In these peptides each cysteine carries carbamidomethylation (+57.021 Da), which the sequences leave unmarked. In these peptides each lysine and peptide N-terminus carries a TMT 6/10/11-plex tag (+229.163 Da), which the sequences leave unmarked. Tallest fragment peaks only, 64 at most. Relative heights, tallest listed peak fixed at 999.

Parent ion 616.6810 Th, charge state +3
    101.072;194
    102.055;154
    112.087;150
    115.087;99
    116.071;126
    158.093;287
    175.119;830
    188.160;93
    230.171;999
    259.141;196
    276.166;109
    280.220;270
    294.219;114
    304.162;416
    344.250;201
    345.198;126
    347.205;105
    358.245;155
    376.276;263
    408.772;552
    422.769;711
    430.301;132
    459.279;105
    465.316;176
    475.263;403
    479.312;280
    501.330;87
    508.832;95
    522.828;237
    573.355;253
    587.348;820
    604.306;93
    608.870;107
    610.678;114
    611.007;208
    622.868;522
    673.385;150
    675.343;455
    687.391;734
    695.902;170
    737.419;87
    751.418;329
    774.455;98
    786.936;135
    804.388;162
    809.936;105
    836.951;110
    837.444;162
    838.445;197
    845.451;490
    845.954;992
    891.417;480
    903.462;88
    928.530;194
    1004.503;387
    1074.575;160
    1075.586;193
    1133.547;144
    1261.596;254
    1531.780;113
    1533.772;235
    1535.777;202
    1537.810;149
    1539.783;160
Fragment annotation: 101.072 (immonium Q); 102.055 (immonium E); 112.087 (immonium R-NH3); 158.093 (y1-NH3); 175.119 (y1); 230.171 (intact tag); 259.141 (y2-NH3); 276.166 (y2); 294.219 (b1++); 347.205 (y3); 358.245 (b2++); 422.769 (b3++); 475.263 (y4); 479.312 (b4++); 522.828 (b5++); 587.348 (b6++); 604.306 (y5); 610.678 (prec-H2O+++); 611.007 (prec-NH3+++); 622.868 (b7++); 675.343 (y6); 687.391 (b8++); 751.418 (b9++); 786.936 (b10++); 804.388 (y7); 891.417 (y8); 1004.503 (y9); 1133.547 (y10); 1261.596 (y11)
Call: KQELSEAEQATR
Estimated confidence: 0.99
Mods: only the fixed ones; Formula: C72[13C]8H136N20[15N]2O27; Theoretical neutral mass: 1847.0154 Da; Precursor error: +3.1 ppm; Explained intensity: 58%; Backbone bonds with an ion: 11 of 11; Protein: Complement C3 (C3, P01024); Residues: 428-439; Species: Homo sapiens; Observed mass: 1847.021 Da

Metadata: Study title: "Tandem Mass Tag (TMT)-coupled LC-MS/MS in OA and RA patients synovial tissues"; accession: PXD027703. Source species: Homo sapiens. Experimental condition: run type: fraction series; material: synovial tissue; mixed groups: rheumatoid arthritis pools and osteoarthritis pools; extract: high pH reversed-phase peptide fraction. Protein digestion was performed with trypsin. MS instrument: Q Exactive | fragmentation: HCD.